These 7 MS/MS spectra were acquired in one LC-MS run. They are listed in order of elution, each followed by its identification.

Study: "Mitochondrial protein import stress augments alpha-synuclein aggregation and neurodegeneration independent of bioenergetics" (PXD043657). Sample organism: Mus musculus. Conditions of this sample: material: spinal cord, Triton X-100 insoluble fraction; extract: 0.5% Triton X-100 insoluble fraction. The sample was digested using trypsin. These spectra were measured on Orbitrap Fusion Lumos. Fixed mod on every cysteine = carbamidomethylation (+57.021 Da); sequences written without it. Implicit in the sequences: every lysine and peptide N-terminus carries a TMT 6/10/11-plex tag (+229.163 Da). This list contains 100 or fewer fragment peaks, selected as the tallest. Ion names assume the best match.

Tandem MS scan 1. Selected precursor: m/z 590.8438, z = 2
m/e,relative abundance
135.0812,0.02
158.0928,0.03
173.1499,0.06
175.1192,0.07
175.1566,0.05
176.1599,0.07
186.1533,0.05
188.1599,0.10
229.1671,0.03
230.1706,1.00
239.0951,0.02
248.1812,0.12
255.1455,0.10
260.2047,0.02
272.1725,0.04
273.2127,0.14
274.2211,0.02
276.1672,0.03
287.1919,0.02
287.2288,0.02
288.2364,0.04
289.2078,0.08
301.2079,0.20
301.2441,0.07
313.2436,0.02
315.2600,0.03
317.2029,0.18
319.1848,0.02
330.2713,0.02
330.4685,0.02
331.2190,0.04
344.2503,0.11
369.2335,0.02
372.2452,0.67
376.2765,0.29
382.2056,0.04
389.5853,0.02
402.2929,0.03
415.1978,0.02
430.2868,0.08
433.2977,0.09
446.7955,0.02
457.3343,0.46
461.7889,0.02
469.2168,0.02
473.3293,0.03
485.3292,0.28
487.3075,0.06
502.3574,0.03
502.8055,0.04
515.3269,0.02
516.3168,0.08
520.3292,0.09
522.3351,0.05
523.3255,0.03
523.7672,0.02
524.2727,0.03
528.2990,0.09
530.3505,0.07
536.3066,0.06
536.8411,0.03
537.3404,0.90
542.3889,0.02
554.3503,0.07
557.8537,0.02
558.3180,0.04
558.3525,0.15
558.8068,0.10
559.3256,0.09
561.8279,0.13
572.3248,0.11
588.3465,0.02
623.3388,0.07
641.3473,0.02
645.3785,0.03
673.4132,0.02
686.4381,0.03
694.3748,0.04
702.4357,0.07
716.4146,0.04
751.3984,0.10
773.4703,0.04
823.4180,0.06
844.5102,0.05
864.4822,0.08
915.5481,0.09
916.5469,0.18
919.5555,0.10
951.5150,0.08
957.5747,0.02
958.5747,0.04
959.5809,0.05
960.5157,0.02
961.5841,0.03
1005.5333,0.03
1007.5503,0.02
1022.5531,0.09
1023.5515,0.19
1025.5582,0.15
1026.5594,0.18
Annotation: 376.2765 y1 +K, 536.3066 y2 +C, 623.3388 y3 +S, 694.3748 y4 +A, 751.3984 y5 +G, 864.4822 y6 +L, 317.2029 b1 +S, 430.2868 b2 +L, 487.3075 b3 +G, 645.3785 b5 +AS, 289.2078 a1, 402.2929 a2, 230.1706 cleaved tag
Putative peptide: SLGASCK 0.90
Calculated monoisotopic mass: 1179.6687 Da
Stretches of unproven order: none

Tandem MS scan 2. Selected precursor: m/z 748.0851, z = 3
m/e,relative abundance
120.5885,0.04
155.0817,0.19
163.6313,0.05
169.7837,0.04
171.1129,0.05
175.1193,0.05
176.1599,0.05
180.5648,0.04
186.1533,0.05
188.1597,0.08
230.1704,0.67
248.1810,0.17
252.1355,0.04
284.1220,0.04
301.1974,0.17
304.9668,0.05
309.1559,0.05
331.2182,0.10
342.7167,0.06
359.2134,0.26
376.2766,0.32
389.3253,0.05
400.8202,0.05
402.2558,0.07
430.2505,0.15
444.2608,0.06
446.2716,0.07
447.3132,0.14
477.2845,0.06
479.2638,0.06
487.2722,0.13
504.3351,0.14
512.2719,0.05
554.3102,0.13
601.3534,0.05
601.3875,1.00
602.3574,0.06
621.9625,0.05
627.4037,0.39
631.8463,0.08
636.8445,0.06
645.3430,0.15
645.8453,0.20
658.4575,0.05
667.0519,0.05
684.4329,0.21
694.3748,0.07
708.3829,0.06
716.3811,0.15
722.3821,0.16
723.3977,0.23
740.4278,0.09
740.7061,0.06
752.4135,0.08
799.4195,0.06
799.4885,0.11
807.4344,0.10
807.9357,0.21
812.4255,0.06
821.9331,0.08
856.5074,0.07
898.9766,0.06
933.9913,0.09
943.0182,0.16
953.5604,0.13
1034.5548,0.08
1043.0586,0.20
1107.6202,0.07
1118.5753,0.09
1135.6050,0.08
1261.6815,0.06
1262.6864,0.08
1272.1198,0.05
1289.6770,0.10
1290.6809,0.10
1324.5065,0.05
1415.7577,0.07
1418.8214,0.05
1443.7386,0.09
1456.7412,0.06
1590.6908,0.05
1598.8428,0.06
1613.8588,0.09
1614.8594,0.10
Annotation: 376.2766 y1 +K, 447.3132 y2 +A, 504.3351 y3 +G, 601.3875 y4 +P, 301.1974 y4^2+, 799.4885 y6 +PT, 856.5074 y7 +G, 953.5604 y8 +P, 477.2845 y8^2+, 359.2134 b1 +E, 430.2505 b2 +A, 487.2722 b3 +G, 740.4278 b5 +PR, 1135.6050 b10, 1289.6770 b12 +PG, 645.3430 b12^2+, 722.3821 b14^2+ +PG, 933.9913 b19^2+, 342.7167 y5-H2O^2+, 694.3748 y14-H2O^2+, 723.3977 b5-NH3, 1118.5753 b10-NH3, 812.4255 b16-H2O^2+, 331.2182 a1, 402.2558 a2, 1261.6815 a12, 155.0817 int. GP, 252.1355 int. PPG, 309.1559 int. GPGP, 230.1704 cleaved tag, 645.8453 b12^2+ isotope, 1262.6864 a12 isotope, 1290.6809 b12 isotope
Putative peptide: EAGPRPPGSGPGPGPTPGAK 0.99
Calculated monoisotopic mass: 2241.2272 Da
Stretches of unproven order: P4-R5, P6-G10, P11-G12, P15-T16

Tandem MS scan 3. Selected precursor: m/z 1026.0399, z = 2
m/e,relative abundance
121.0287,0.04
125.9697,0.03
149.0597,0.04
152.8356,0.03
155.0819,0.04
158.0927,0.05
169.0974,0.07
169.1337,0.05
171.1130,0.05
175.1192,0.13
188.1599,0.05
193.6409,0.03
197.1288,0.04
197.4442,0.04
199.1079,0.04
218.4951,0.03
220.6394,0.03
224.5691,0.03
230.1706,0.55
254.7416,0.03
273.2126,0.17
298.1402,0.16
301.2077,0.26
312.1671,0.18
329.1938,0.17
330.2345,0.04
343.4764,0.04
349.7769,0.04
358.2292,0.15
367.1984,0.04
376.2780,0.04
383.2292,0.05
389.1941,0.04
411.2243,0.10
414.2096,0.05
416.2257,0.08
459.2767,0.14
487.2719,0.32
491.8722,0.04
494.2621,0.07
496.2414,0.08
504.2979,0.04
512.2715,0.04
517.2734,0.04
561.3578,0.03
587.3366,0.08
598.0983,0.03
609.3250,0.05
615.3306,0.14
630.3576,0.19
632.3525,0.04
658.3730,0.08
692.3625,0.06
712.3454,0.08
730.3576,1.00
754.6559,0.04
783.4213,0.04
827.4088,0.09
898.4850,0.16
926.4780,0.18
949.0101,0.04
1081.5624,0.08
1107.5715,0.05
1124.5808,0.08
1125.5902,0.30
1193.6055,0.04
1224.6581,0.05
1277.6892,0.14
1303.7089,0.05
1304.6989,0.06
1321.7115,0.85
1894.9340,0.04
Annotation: 175.1192 y1 +R, 329.1938 y3 +PG, 416.2257 y4 +S, 517.2734 y5 +T, 630.3576 y6 +L, 1125.5902 y11, 1224.6581 y12 +V, 1321.7115 y13 +P, 301.2077 b1 +A, 358.2292 b2 +G, 487.2719 b3 +E, 615.3306 b4 +Q, 730.3576 b5 +D, 827.4088 b6 +P, 926.4780 b7 +V, 1124.5808 b9 +PT, 158.0927 y1-NH3, 312.1671 y3-NH3, 1303.7089 y13-H2O, 712.3454 b5-H2O, 273.2126 a1, 330.2345 a2, 459.2767 a3, 587.3366 a4, 898.4850 a7, 155.0819 int. PG, 169.0974 int. PA, 169.1337 int. PV-CO, 171.1130 int. PT-CO, 197.1288 int. PV, 199.1079 int. PT, 298.1402 int. PAE, 367.1984 int. PTPA, 411.2243 int. PAEL, 496.2414 int. PTPAE, 512.2715 int. PAELT, 609.3250 int. PTPAEL, 230.1706 cleaved tag
Putative peptide: AGEQDPVPTPAELTSPGR 0.99
Calculated monoisotopic mass: 2050.0534 Da
Stretches of unproven order: P8-T9, P10-E12, P16-G17

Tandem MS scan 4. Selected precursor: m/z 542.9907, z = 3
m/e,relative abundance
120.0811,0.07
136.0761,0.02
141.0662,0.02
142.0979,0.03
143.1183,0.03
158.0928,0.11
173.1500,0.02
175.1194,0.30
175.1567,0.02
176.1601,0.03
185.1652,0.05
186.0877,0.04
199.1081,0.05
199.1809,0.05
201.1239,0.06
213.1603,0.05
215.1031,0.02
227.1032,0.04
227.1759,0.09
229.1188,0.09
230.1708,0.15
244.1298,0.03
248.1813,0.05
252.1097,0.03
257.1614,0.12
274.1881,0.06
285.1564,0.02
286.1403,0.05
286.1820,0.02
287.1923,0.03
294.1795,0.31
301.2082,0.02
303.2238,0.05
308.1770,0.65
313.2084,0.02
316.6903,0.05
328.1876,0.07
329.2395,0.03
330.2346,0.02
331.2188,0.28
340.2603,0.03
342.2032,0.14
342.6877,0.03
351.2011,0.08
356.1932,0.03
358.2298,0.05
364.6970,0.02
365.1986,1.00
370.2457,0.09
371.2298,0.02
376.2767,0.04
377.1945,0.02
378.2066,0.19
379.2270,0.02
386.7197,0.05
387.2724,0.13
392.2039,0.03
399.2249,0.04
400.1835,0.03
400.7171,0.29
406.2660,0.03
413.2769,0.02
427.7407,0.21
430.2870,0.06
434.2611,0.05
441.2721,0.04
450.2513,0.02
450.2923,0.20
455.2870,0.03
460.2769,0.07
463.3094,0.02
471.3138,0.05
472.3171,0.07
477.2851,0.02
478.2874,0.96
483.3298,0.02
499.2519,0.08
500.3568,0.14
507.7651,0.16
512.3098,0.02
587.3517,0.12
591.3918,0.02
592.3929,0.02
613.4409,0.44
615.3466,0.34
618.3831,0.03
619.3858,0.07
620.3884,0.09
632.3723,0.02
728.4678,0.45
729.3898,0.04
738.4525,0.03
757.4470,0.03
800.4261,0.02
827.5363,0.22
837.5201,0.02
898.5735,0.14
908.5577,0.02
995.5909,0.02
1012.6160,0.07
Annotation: 175.1194 y1 +R, 274.1881 y2 +V, 387.2724 y3 +I, 500.3568 y4 +I, 613.4409 y5 +L, 728.4678 y6 +D, 827.5363 y7 +V, 898.5735 y8 +A, 1012.6160 y9 +N, 331.2188 b1 +T, 478.2874 b2 +F, 615.3466 b3 +H, 308.1770 b3^2+, 729.3898 b4 +N, 365.1986 b4^2+, 800.4261 b5 +A, 400.7171 b5^2+, 450.2513 b6^2+ +V, 507.7651 b7^2+ +D, 158.0928 y1-NH3, 257.1614 y2-NH3, 370.2457 y3-NH3, 483.3298 y4-NH3, 995.5909 y9-NH3, 460.2769 b2-H2O, 356.1932 b4-H2O^2+, 392.2039 b5-NH3^2+, 499.2519 b7-NH3^2+, 303.2238 a1, 450.2923 a2, 587.3517 a3, 185.1652 int. IV-CO, 186.0877 int. NA, 199.1809 int. LI-CO, 201.1239 int. DL-CO, 213.1603 int. IV, 215.1031 int. VD, 227.1759 int. LI, 229.1188 int. DL, 252.1097 int. HN, 285.1564 int. NAV, 286.1403 int. AVD, 328.1876 int. VDL, 340.2603 int. LII, 342.2032 int. DLI, 399.2249 int. AVDL, 400.1835 int. NAVD, 441.2721 int. VDLI, 455.2870 int. DLII, 120.0811 F immonium, 230.1708 cleaved tag
Putative peptide: TFHNAVDLIIVR 0.99
Calculated monoisotopic mass: 1625.9456 Da
Stretches of unproven order: none

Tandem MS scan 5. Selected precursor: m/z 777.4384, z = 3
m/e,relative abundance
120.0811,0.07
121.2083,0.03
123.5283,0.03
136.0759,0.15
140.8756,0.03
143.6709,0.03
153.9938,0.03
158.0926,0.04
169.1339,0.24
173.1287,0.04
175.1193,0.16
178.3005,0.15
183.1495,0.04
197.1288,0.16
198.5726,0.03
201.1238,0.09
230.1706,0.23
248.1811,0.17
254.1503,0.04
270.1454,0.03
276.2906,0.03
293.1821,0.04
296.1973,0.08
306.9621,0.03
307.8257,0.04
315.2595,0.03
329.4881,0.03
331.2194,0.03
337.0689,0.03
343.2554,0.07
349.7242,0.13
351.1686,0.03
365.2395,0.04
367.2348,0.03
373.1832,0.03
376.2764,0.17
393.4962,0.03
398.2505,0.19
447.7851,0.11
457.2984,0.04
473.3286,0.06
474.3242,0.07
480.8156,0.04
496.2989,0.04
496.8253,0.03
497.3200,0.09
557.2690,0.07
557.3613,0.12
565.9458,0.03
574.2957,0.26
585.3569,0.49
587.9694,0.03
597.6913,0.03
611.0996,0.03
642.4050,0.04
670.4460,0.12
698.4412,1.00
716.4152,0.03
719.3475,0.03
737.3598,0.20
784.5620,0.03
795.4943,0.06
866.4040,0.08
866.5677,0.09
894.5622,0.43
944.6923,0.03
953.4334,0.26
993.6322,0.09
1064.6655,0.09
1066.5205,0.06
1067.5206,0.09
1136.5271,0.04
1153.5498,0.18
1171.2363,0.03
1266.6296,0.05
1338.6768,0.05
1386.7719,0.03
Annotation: 175.1193 y1 +R, 574.2957 y6, 737.3598 y7 +Y, 866.4040 y8 +E, 953.4334 y9 +S, 1066.5205 y10 +L, 1153.5498 y11 +S, 1266.6296 y12 +I, 343.2554 b1 +L, 457.2984 b3 +GG, 585.3569 b4 +Q, 698.4412 b5 +L, 795.4943 b6 +P, 894.5622 b7 +V, 993.6322 b8 +V, 1064.6655 b9 +A, 158.0926 y1-NH3, 373.1832 y4-NH3, 557.2690 y6-NH3, 719.3475 y7-H2O, 1136.5271 y11-NH3, 315.2595 a1, 557.3613 a4, 670.4460 a5, 866.5677 a7, 169.1339 int. PV-CO, 173.1287 int. IS-CO, 197.1288 int. PV, 201.1238 int. IS, 296.1973 int. PVV, 367.2348 int. PVVA, 136.0759 Y immonium, 230.1706 cleaved tag
Putative peptide: LGGQLPVVAISLSEYPSSGAR 0.99
Calculated monoisotopic mass: 2329.2845 Da
Stretches of unproven order: P16-A20

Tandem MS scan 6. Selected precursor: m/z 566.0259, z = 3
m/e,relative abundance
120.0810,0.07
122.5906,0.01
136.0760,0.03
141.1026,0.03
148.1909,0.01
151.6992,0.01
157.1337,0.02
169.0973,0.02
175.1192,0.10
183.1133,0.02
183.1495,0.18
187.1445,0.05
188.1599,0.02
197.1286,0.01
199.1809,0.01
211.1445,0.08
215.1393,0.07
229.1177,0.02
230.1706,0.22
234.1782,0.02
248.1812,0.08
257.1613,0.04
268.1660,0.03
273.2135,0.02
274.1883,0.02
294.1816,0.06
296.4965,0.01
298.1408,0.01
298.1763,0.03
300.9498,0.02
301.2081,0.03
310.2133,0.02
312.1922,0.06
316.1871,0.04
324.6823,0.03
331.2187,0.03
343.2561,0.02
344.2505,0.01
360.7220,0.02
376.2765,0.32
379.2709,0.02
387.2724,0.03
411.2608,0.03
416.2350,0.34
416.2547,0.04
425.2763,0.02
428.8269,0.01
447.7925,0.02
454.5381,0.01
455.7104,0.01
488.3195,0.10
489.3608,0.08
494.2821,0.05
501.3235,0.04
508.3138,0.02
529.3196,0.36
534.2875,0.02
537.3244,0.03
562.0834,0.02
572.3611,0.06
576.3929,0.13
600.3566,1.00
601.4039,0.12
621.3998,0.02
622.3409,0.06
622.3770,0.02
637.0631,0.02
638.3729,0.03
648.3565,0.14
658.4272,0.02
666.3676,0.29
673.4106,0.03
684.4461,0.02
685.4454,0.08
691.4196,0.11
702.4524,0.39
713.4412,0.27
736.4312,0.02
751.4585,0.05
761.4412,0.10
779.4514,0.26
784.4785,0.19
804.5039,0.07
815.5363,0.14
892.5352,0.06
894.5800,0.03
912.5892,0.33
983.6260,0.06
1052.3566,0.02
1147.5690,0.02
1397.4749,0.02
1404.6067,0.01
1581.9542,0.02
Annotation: 175.1192 y1 +R, 274.1883 y2 +V, 387.2724 y3 +L, 488.3195 y4 +T, 601.4039 y5 +I, 702.4524 y6 +T, 815.5363 y7 +L, 912.5892 y8 +P, 983.6260 y9 +A, 301.2081 b1 +A, 416.2350 b2 +D, 529.3196 b3 +I, 600.3566 b4 +A, 713.4412 b5 +I, 784.4785 b6 +A, 257.1613 y2-NH3, 684.4461 y6-H2O, 894.5800 y8-H2O, 447.7925 y8-H2O^2+, 273.2135 a1, 501.3235 a3, 572.3611 a4, 685.4454 a5, 141.1026 int. AP-CO, 169.0973 int. AP, 183.1495 int. PL-CO, 187.1445 int. LT-CO, 197.1286 int. LT-H2O, 211.1445 int. PL, 215.1393 int. LT, 229.1177 int. DI, 294.1816 int. PLT-H2O, 298.1763 int. TIT-H2O, 312.1922 int. PLT, 316.1871 int. TIT, 425.2763 int. PLTI, 230.1706 cleaved tag
Putative peptide: ADIAIAPLTITLVR 0.99
Calculated monoisotopic mass: 1695.0497 Da
Stretches of unproven order: none
Likely also present: TYATLILDSIK, charge 3, m/z 566.02; its peaks: 376.2765 y1, 489.3608 y2, 494.2821 b2, 576.3929 y3, 666.3676 b4, 691.4196 y4, 779.4514 b5, 804.5039 y5, 892.5352 b6

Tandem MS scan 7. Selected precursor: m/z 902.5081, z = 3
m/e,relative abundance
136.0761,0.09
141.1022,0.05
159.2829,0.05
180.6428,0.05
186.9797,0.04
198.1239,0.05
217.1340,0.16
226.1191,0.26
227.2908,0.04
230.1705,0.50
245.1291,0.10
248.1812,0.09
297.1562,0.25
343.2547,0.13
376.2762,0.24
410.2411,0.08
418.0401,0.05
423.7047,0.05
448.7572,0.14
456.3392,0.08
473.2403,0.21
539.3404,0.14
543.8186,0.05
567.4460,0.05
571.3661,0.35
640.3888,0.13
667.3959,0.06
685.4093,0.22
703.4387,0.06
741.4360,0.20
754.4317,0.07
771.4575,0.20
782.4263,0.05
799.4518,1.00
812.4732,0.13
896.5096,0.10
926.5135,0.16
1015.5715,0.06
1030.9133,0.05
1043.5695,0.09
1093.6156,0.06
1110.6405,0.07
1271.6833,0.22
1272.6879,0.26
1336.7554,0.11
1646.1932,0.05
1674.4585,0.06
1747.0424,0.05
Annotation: 376.2762 y1 +K, 539.3404 y2 +Y, 640.3888 y3 +T, 741.4360 y4 +T, 812.4732 y5 +A, 926.5135 y6 +N, 1110.6405 y8 +AL, 343.2547 b1 +I, 456.3392 b2 +L, 571.3661 b3 +D, 685.4093 b5 +GG, 799.4518 b6 +N, 896.5096 b7 +P, 1043.5695 b8 +F, 1271.6833 b10 +LD, 1093.6156 y8-NH3, 667.3959 b5-H2O, 782.4263 b6-NH3, 771.4575 a6, 198.1239 int. PQ-CO, 217.1340 int. PF-CO, 226.1191 int. PQ, 245.1291 int. PF, 297.1562 int. PQA, 410.2411 int. PQAL, 473.2403 int. PFLD, 136.0761 Y immonium, 230.1705 cleaved tag, 1272.6879 b10 isotope
Putative peptide: ILDGGNPFLDVPQALNATTYK 0.99
Calculated monoisotopic mass: 2704.4842 Da
Stretches of unproven order: L9-D10, V11-Q13, A14-L15